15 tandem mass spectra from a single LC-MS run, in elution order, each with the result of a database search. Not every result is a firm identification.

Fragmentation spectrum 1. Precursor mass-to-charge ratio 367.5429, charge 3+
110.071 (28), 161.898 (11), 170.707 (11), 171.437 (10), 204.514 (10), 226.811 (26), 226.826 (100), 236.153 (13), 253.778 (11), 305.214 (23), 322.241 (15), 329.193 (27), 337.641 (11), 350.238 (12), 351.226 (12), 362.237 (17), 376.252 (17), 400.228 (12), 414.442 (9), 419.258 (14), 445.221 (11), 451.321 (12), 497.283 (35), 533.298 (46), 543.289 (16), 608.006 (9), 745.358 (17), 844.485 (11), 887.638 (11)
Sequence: (+304.21)-GGNAPAPGR 0.99
Ions assigned: intact tag = 305.214 | y3 = 329.193 | b1 = 362.237 | y4 = 400.228 | b2 = 419.258 | y5 = 497.283 | b3 = 533.298

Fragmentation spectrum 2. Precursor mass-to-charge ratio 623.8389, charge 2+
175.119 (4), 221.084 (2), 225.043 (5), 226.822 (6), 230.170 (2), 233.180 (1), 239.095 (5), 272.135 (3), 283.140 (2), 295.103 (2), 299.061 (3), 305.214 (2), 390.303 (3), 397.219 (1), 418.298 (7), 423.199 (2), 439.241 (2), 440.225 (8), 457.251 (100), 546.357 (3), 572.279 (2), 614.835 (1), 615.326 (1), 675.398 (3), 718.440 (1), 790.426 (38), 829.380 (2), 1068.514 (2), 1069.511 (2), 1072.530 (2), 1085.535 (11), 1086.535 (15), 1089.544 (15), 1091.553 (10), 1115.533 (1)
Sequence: (+304.21)-LQEDPANR 0.99
Ions assigned: y1 = 175.119 | y2-NH3 = 272.135 | internal PAN = 283.140 | intact tag = 305.214 | a1 = 390.303 | b1 = 418.298 | y4-H2O = 439.241 | y4-NH3 = 440.225 | y4 = 457.251 | b2 = 546.357 | y5 = 572.279 | prec-H2O²⁺ = 614.835 | prec-NH3²⁺ = 615.326 | b3 = 675.398 | b4 = 790.426 | y7 = 829.380

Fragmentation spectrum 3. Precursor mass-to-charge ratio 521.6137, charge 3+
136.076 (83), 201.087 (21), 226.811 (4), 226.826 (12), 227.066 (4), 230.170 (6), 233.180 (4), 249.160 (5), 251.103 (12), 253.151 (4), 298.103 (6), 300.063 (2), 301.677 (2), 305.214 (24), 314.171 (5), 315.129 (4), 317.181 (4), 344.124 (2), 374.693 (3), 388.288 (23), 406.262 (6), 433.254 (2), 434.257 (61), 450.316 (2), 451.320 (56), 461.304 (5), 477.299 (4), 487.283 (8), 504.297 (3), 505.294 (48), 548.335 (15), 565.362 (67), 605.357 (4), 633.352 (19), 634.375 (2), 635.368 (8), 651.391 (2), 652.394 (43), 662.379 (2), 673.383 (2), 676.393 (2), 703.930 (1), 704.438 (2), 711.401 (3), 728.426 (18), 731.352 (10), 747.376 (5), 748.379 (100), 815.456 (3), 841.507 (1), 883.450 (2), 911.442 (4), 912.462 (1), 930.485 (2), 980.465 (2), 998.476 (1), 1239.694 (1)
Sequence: (+304.21)-EAQDYSNK(+304.21) 0.99
Ions assigned: imm(Y) = 136.076 | internal YS = 251.103 | intact tag = 305.214 | internal AQD = 315.129 | a1 = 406.262 | b1 = 434.257 | y1 = 451.320 | a2 = 477.299 | b2-H2O = 487.283 | b2 = 505.294 | y2-NH3 = 548.335 | y2 = 565.362 | a3 = 605.357 | b3 = 633.352 | y3-NH3 = 635.368 | y3 = 652.394 | b4-NH3 = 731.352 | b4 = 748.379 | y4 = 815.456 | a5 = 883.450 | b5 = 911.442 | y5 = 930.485 | b6-H2O = 980.465 | b6 = 998.476

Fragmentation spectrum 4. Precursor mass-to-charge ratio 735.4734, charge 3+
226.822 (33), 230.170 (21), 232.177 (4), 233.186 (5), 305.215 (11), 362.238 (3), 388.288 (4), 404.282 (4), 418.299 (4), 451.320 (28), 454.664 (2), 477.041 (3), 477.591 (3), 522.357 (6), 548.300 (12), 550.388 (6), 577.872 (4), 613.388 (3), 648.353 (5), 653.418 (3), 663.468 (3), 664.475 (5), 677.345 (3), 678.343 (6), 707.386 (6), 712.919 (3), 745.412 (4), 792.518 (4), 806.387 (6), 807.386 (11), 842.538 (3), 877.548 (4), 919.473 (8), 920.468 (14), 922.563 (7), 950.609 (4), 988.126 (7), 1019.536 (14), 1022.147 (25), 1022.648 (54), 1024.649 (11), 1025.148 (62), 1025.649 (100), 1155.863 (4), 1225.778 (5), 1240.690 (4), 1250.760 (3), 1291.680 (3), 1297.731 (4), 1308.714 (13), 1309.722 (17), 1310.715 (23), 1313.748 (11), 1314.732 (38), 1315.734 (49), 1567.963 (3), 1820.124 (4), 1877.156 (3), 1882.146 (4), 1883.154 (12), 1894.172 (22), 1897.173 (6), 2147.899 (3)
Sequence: (+304.21)-LK(+304.21)EAAEK(+304.21)AK(+304.21) 0.90
Ions assigned: intact tag = 305.215 | b1 = 418.299 | y1 = 451.320 | y2 = 522.357 | y5²⁺ = 577.872 | y6²⁺ = 613.388 | b8²⁺ = 877.548 | y6 = 1225.778 | b6 = 1250.760

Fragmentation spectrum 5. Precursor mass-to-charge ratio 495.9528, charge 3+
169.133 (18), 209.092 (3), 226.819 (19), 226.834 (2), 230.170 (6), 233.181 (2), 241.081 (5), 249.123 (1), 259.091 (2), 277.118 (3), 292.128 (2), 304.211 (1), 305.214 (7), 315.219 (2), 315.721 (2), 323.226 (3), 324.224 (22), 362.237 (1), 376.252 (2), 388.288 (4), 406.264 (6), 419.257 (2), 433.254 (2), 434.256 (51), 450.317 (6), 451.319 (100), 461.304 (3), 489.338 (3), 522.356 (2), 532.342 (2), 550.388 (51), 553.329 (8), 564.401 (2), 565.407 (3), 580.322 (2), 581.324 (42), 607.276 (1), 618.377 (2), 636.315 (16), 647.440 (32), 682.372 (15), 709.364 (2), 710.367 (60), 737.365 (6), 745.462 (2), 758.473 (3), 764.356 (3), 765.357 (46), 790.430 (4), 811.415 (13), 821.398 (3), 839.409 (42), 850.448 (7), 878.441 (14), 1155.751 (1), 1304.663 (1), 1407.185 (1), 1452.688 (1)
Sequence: (+304.21)-EFEEPVK(+304.21) 0.98
Ions assigned: internal EE-H2O = 241.081 | internal FE-CO = 249.123 | internal EE = 259.091 | internal FE = 277.118 | intact tag = 305.214 | y3²⁺ = 324.224 | a1 = 406.264 | b1 = 434.256 | y1 = 451.319 | y2 = 550.388 | a2 = 553.329 | b2 = 581.324 | y3 = 647.440 | a3 = 682.372 | b3 = 710.367 | y4-H2O = 758.473 | a4 = 811.415 | b4-H2O = 821.398 | b4 = 839.409

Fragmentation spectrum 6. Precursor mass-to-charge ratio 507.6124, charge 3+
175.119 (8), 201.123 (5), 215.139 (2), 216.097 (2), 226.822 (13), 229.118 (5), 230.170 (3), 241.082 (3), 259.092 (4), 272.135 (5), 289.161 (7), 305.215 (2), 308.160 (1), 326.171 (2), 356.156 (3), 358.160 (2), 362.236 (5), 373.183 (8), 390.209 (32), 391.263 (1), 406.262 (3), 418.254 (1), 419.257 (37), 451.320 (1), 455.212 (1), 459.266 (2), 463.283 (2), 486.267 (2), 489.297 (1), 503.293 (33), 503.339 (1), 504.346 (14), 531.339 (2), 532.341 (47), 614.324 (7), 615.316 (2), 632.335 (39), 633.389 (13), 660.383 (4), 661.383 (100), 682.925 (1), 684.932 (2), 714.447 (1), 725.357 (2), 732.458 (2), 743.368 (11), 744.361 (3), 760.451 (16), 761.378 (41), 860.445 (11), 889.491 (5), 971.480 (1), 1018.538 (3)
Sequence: (+304.21)-GGLEVEEITNR 0.99
Ions assigned: y1 = 175.119 | internal EV-CO = 201.123 | internal IT = 215.139 | internal TN = 216.097 | internal EV = 229.118 | internal EE-H2O = 241.082 | internal EE = 259.092 | y2-NH3 = 272.135 | y2 = 289.161 | intact tag = 305.215 | y5-NH3²⁺ = 308.160 | internal EVE = 358.160 | b1 = 362.236 | y3-NH3 = 373.183 | y3 = 390.209 | a2 = 391.263 | b2 = 419.257 | y4-NH3 = 486.267 | y4 = 503.293 | a3 = 504.346 | b3 = 532.341 | y5-H2O = 614.324 | y5 = 632.335 | a4 = 633.389 | b4 = 661.383 | a5 = 732.458 | y6-H2O = 743.368 | b5 = 760.451 | y6 = 761.378 | y7 = 860.445 | b6 = 889.491 | y8-H2O = 971.480 | b7 = 1018.538

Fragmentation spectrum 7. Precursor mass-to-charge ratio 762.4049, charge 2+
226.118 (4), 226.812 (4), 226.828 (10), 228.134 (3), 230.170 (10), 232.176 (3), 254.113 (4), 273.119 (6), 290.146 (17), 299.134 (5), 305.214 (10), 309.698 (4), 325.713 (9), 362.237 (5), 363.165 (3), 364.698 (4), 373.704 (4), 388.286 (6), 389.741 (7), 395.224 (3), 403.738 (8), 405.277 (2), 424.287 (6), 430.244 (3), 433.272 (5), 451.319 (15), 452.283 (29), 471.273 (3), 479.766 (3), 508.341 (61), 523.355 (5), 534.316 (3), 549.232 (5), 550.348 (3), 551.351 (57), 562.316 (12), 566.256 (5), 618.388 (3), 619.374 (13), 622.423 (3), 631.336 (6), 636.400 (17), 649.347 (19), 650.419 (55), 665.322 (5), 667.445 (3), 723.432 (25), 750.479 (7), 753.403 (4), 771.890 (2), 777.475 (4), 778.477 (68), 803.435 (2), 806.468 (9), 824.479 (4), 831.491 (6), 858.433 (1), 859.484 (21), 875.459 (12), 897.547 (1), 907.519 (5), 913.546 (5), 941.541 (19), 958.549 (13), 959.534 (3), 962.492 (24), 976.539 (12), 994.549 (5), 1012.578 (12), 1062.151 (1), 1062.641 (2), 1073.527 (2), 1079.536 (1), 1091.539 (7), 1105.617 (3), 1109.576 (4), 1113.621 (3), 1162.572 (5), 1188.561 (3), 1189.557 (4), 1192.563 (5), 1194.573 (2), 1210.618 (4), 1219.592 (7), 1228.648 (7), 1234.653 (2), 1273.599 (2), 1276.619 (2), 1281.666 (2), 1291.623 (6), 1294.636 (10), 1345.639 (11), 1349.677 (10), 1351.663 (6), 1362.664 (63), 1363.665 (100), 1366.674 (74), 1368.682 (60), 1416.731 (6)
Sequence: (+304.21)-GAESPIVFEDR 0.99
Ions assigned: y2-NH3 = 273.119 | y2 = 290.146 | intact tag = 305.214 | b1 = 362.237 | a2 = 405.277 | b2 = 433.272 | a3 = 534.316 | y4-NH3 = 549.232 | b3 = 562.316 | y4 = 566.256 | b4-H2O = 631.336 | b4 = 649.347 | y5 = 665.322 | prec-H2O²⁺ = 753.403 | a6 = 831.491 | y7-NH3 = 858.433 | b6 = 859.484 | y7 = 875.459 | b7 = 958.549 | y8 = 962.492 | y9-H2O = 1073.527 | y9 = 1091.539 | b8 = 1105.617 | y10 = 1162.572 | b9 = 1234.653 | b10 = 1349.677

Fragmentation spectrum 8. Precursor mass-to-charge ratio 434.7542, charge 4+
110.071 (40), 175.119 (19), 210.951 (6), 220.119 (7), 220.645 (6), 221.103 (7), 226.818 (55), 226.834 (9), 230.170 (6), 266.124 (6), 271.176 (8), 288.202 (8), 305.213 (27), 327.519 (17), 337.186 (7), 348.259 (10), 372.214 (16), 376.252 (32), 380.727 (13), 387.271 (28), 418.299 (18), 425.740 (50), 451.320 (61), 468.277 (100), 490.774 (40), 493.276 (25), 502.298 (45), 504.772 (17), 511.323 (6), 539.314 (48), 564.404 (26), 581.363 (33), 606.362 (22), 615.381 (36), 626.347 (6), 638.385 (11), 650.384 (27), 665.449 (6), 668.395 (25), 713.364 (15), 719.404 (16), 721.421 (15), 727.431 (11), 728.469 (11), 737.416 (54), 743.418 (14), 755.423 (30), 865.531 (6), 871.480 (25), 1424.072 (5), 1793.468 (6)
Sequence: (+304.21)-MGIHQHIIDVLR 0.99
Ions assigned: imm(H) = 110.071 | y1 = 175.119 | y2-NH3 = 271.176 | y2 = 288.202 | intact tag = 305.213 | b4²⁺ = 372.214 | y3 = 387.271 | b2 = 493.276 | y4 = 502.298 | b6²⁺ = 504.772 | b3 = 606.362 | y5 = 615.381 | y6 = 728.469 | b4 = 743.418 | y7 = 865.531 | b5 = 871.480

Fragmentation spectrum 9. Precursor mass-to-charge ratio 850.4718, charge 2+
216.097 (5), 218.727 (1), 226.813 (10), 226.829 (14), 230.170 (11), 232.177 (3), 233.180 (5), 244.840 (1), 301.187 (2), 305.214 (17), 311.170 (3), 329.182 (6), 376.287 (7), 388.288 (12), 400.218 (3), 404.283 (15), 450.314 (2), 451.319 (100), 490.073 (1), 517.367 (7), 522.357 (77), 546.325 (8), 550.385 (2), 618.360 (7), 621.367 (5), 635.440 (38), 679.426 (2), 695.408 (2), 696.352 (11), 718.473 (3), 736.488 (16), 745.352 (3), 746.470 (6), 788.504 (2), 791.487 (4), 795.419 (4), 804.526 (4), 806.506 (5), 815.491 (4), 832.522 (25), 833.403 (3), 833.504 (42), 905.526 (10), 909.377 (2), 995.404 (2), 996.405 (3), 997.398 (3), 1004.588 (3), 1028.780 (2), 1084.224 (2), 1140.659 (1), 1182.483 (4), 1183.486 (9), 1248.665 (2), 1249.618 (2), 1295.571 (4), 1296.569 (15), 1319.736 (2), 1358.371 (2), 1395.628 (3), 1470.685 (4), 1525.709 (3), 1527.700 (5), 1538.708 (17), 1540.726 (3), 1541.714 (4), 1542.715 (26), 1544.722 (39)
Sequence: (+304.21)-FEDVPEEVK(+304.21) 0.98
Ions assigned: intact tag = 305.214 | y1 = 451.319 | y2 = 550.385 | y3 = 679.426 | b3 = 696.352 | b4 = 795.419 | y5 = 905.526 | y6 = 1004.588 | y8 = 1248.665 | b8 = 1249.618

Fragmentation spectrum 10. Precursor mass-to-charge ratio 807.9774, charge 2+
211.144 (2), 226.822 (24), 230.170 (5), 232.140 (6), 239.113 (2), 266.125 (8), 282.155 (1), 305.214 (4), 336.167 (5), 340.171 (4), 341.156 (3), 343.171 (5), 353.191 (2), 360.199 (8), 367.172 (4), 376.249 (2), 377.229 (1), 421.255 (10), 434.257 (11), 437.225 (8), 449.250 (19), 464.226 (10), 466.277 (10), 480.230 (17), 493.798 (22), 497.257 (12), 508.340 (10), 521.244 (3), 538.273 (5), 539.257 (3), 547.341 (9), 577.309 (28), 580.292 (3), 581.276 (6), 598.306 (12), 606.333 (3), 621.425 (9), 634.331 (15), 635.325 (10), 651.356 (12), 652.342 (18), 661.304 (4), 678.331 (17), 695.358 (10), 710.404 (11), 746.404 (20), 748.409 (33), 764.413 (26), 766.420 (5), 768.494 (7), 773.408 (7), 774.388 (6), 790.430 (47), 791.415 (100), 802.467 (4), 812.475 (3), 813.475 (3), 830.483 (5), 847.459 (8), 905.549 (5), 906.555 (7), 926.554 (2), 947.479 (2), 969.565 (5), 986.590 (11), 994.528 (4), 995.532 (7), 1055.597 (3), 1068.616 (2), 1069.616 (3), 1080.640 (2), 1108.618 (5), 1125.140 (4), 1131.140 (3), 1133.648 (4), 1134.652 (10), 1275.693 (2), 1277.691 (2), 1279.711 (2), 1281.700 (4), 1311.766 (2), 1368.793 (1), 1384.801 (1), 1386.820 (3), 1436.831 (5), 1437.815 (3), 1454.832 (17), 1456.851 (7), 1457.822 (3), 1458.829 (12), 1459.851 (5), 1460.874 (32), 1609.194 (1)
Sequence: (+304.21)-EIYHFIGK(+304.21) 0.55; alternatively (+304.21)-ELYHFIGK(+304.21) 0.35
The sequence fits with Ile and with Leu.
Ions assigned, taking the likeliest candidate: intact tag = 305.214 | b1 = 434.257 | y2 = 508.340 | b2 = 547.341 | y3 = 621.425 | b3 = 710.404 | y4 = 768.494 | b4 = 847.459 | y5 = 905.549 | b5 = 994.528 | y6 = 1068.616

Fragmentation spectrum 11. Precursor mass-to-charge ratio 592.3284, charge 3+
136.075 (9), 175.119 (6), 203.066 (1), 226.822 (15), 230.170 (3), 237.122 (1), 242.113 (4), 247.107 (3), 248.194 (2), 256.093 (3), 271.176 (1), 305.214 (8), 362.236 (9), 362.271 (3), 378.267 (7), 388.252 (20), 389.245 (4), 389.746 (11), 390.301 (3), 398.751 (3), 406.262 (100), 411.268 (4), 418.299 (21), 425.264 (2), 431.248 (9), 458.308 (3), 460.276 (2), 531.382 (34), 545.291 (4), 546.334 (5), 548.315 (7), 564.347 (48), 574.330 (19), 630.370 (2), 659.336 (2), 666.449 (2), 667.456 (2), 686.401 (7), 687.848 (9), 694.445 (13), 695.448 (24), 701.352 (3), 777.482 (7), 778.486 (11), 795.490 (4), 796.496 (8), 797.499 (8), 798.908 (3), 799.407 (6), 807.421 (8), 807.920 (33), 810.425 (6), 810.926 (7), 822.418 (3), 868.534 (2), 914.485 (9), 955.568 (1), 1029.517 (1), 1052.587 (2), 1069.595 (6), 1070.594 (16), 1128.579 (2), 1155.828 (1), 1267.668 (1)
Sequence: (+304.21)-WRVDNNPMGLLR 0.90
Ions assigned: y1 = 175.119 | y2-NH3 = 271.176 | intact tag = 305.214 | b4²⁺ = 431.248 | y4 = 458.308 | b6²⁺ = 545.291 | b2-NH3 = 630.370 | b8²⁺ = 659.336 | y6 = 686.401 | b9²⁺ = 687.848 | y8 = 914.485 | y9 = 1029.517 | y10 = 1128.579

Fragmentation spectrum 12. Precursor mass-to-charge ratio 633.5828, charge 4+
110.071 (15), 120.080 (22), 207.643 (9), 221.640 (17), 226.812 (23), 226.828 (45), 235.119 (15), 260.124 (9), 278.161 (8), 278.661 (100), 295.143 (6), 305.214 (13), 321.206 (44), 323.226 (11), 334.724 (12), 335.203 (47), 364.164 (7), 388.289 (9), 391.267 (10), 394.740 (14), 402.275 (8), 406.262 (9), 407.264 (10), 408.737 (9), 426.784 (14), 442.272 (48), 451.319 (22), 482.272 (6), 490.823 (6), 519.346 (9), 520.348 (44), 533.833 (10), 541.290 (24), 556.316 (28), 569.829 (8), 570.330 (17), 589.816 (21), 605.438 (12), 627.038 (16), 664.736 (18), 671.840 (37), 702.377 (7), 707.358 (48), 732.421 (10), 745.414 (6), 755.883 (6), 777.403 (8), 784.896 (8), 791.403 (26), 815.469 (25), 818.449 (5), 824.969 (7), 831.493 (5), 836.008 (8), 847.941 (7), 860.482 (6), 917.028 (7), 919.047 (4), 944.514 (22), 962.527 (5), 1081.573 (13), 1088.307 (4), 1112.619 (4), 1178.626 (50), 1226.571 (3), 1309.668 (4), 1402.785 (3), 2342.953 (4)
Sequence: (+304.21)-HNLFFSATMPHEIQTLANR 0.99
Ions assigned: imm(H) = 110.071 | imm(F) = 120.080 | b1²⁺ = 221.640 | internal PH = 235.119 | internal SAT = 260.124 | b2²⁺ = 278.661 | internal FF = 295.143 | intact tag = 305.214 | b3²⁺ = 335.203 | internal PHE = 364.164 | b4²⁺ = 408.737 | b1 = 442.272 | b5²⁺ = 482.272 | y9²⁺ = 541.290 | b2 = 556.316 | y10²⁺ = 589.816 | y14²⁺ = 784.896 | y7 = 815.469 | y8 = 944.514 | y9 = 1081.573 | y10 = 1178.626 | y11 = 1309.668

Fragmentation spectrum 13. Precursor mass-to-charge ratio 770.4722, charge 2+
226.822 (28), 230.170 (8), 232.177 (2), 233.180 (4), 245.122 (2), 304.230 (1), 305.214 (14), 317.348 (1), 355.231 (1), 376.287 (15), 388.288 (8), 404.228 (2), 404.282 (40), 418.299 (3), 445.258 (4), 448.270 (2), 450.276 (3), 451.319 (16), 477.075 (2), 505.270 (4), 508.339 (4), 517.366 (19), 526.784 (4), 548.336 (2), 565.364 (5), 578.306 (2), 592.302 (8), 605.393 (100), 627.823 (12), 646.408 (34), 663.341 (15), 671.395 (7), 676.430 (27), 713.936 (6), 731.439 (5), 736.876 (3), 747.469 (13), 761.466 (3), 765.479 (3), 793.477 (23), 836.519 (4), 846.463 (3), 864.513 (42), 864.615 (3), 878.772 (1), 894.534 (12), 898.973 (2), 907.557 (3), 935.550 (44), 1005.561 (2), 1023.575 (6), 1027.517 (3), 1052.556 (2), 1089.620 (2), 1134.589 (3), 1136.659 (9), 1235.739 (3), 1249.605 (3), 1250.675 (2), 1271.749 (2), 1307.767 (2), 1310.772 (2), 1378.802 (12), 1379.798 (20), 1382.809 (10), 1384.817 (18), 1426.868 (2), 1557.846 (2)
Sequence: (+304.21)-VLEFAAPGK(+304.21) 0.99
Ions assigned: intact tag = 305.214 | a1 = 376.287 | b1 = 404.282 | y1 = 451.319 | y2 = 508.339 | b2 = 517.366 | y3 = 605.393 | b3 = 646.408 | y4 = 676.430 | y5 = 747.469 | prec-H2O²⁺ = 761.466 | a4 = 765.479 | b4 = 793.477 | a5 = 836.519 | b5 = 864.513 | y6 = 894.534 | a6 = 907.557 | b6 = 935.550 | y7-H2O = 1005.561 | y7 = 1023.575 | b8 = 1089.620 | y8 = 1136.659

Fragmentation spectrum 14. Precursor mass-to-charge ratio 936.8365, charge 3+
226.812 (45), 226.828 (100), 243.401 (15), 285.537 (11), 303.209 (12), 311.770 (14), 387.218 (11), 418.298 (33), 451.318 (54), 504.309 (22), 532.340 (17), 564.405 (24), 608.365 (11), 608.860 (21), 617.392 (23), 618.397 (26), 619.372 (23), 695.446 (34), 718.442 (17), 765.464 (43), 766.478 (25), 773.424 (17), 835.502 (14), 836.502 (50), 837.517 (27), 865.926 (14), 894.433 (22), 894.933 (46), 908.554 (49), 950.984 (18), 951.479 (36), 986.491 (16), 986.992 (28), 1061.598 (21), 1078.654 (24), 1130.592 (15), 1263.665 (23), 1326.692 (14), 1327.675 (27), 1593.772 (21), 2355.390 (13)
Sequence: (+304.21)-INSVGSQASDGWSHGIAAAMLK(+304.21) 0.99
Ions assigned: b1 = 418.298 | y1 = 451.318 | b2 = 532.340 | y2 = 564.405 | y9²⁺ = 608.365 | b3 = 619.372 | y3 = 695.446 | b4 = 718.442 | y4 = 766.478 | y12²⁺ = 773.424 | y5 = 837.517 | b14²⁺ = 865.926 | b15²⁺ = 894.433 | b15²⁺ iso1 = 894.933 | y6 = 908.554 | b16²⁺ = 950.984 | b16²⁺ iso1 = 951.479 | b17²⁺ = 986.491 | b17²⁺ iso1 = 986.992 | b8 = 1061.598 | y8 = 1078.654 | b9-H2O = 1130.592 | b10 = 1263.665 | b13 = 1593.772

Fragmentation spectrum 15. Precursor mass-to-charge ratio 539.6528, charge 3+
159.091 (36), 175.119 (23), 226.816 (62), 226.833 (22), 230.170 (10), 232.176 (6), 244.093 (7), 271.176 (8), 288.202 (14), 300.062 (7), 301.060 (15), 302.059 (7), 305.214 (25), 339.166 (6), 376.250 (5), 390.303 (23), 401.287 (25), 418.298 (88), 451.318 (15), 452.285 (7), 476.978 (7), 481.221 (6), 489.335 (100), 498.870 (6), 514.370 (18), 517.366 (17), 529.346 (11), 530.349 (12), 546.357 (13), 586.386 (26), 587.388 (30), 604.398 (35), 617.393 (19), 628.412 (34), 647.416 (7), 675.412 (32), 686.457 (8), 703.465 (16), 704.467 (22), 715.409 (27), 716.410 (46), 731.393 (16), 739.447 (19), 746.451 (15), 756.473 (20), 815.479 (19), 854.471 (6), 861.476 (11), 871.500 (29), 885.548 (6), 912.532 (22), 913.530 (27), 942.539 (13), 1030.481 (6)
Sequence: (+304.21)-IAWADQNLLLR 0.99
Ions assigned: imm(W) = 159.091 | y1 = 175.119 | internal DQ = 244.093 | y2-NH3 = 271.176 | y2 = 288.202 | intact tag = 305.214 | a1 = 390.303 | y3 = 401.287 | b1 = 418.298 | b2 = 489.335 | y4 = 514.370 | y5 = 628.412 | a3 = 647.416 | b3 = 675.412 | y6-NH3 = 739.447 | b4 = 746.451 | y6 = 756.473 | y7-NH3 = 854.471 | b5 = 861.476 | y7 = 871.500 | y8 = 942.539

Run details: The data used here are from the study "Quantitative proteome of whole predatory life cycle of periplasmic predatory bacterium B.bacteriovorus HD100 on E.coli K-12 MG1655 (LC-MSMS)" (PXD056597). Sample source (organism): Bdellovibrio bacteriovorus HD100. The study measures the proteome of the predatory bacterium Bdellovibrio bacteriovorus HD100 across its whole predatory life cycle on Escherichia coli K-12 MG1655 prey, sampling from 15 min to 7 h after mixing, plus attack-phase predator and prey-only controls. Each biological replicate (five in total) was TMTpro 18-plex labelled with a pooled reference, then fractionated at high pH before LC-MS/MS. The sample: strain: HD100 and K-12 MG1655; material: cell pellet; genotype: wild type; medium: Ca/HEPES buffer. Digestion enzyme: trypsin. The mass spectrometer used for acquisition was Orbitrap Fusion Lumos.